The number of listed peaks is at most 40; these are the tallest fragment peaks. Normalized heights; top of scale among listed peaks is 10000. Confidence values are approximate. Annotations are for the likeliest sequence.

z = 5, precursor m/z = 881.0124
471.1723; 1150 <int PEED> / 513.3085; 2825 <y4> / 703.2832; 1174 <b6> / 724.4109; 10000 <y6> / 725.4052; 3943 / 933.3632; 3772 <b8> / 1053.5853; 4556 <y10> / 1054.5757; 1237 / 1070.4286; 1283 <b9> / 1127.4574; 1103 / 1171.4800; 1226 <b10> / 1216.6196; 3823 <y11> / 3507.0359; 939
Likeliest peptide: AAERC(cam)DTEHTPEEDLFTSKYEYVGENLYGGSKPNPLQR
Probability correct: 60%
Alternatives: anything else - 40%
Measured neutral mass: 4400.026 Da

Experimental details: Whole venoms from individual scolopendromorph centipedes were digested with trypsin and analysed by LC-MS/MS to characterise venom protein composition. Each individual venom sample was injected in technical triplicate, with spiked E. coli protein standards for label-free quantification. Recorded for this sample: organism: Hemiscolopendra marginata; material: whole venom; extract: tryptic digest with spiked E. coli protein standards. The peptides come from proteins digested with trypsin. Measured on Q Exactive HF.